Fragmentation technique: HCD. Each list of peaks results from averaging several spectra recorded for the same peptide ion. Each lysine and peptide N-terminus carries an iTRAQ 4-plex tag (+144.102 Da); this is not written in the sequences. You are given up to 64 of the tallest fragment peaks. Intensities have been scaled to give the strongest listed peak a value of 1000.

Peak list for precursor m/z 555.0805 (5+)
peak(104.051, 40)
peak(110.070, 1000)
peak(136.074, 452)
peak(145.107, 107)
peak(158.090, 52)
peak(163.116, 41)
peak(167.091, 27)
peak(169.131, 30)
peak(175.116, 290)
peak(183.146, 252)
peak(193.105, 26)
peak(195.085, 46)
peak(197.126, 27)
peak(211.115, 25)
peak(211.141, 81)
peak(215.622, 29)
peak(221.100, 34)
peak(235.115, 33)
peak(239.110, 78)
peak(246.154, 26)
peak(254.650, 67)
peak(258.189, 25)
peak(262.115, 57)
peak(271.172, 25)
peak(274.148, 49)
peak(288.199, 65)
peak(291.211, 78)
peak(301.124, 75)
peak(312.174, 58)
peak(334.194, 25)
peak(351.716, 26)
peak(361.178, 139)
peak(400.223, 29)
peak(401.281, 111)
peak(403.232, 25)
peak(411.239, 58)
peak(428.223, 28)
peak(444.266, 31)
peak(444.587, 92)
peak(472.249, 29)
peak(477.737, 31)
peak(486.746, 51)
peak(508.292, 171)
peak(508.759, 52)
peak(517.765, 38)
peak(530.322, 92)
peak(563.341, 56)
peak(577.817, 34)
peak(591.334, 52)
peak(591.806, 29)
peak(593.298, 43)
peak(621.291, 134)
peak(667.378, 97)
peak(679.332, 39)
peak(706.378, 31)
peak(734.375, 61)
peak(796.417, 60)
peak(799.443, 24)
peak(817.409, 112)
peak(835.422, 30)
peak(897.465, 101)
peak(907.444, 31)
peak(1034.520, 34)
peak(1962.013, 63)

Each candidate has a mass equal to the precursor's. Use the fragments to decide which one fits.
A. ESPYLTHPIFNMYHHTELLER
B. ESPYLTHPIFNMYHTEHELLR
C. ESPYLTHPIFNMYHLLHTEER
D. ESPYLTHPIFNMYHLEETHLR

B, ESPYLTHPIFNMYHTEHELLR. Tally of matched b and y ions: 12 for A, 17 for B, 11 for C and 12 for D.

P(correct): 0.99
Fragment ions: y1+ (175.116) | y2+ (288.199) | y3+ (401.281) | y4+ (530.322) | y5+ (667.378) | y5++ (334.194) | y6+ (796.417) | y7+ (897.465) | y8+ (1034.520) | y8++ (517.765) | b1+ (274.148) | b2+ (361.178) | b4+ (621.291) | b5+ (734.375) | b6+ (835.422) | b7++ (486.746) | b9++ (591.806) | y1-NH3+ (158.090) | y2-NH3+ (271.172) | y8-H2O++ (508.759) | b6-H2O+ (817.409) | b7-H2O++ (477.737) | a1+ (246.154) | a4+ (593.298) | a5+ (706.378) | internal PI-CO (183.146) | internal TH-CO (211.115) | internal PI (211.141) | internal TH-H2O (221.100) | internal HP (235.115) | internal TH (239.110) | internal FN (262.115) | internal YH (301.124) | internal PIFN (472.249) | Imm-M (104.051) | Imm-H (110.070) | Imm-Y (136.074) | whole tag (145.107)